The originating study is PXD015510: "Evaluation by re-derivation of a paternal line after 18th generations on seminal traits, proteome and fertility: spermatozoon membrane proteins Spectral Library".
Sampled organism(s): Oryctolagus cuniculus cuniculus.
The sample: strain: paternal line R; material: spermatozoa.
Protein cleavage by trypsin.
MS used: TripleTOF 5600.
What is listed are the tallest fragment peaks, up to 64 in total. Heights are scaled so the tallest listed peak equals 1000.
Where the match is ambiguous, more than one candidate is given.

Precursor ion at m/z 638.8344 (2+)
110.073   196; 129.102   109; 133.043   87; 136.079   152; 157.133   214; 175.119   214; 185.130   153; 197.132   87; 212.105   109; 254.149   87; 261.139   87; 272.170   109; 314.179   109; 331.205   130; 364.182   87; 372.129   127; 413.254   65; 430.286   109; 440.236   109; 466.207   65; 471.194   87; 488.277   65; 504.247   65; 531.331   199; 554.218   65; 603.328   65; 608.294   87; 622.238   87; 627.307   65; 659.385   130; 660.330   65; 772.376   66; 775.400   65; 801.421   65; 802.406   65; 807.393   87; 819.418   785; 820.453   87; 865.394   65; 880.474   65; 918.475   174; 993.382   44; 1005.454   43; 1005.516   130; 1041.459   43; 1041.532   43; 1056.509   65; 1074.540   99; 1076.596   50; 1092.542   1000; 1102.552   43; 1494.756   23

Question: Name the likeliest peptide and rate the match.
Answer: AISSVC(cam)QTVGVR
Estimated confidence: confident

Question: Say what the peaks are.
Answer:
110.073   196 unassigned; 129.102   109 unassigned; 133.043   87 imm C(cam); 136.079   152 unassigned; 157.133   214 a2; 175.119   214 y1; 185.130   153 b2; 197.132   87 unassigned; 212.105   109 unassigned; 254.149   87 b3-18; 261.139   87 unassigned; 272.170   109 unassigned; 314.179   109 y3-17; 331.205   130 y3; 364.182   87 unassigned; 372.129   127 unassigned; 413.254   65 y4-17; 430.286   109 y4; 440.236   109 unassigned; 466.207   65 unassigned; 471.194   87 unassigned; 488.277   65 unassigned; 504.247   65 unassigned; 531.331   199 y5; 554.218   65 unassigned; 603.328   65 y11(2+); 608.294   87 unassigned; 622.238   87 unassigned; 627.307   65 unassigned; 659.385   130 y6; 660.330   65 unassigned; 772.376   66 unassigned; 775.400   65 unassigned; 801.421   65 unassigned; 802.406   65 unassigned; 807.393   87 unassigned; 819.418   785 y7; 820.453   87 unassigned; 865.394   65 unassigned; 880.474   65 unassigned; 918.475   174 y8; 993.382   44 unassigned; 1005.454   43 unassigned; 1005.516   130 y9; 1041.459   43 unassigned; 1041.532   43 unassigned; 1056.509   65 unassigned; 1074.540   99 y10-18; 1076.596   50 unassigned; 1092.542   1000 y10; 1102.552   43 b11; 1494.756   23 unassigned

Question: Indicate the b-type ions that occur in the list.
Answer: b2 and b11.

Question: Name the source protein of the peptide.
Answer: Tubulin-specific chaperone D (TBCD, G1SH86), residues 821 to 832.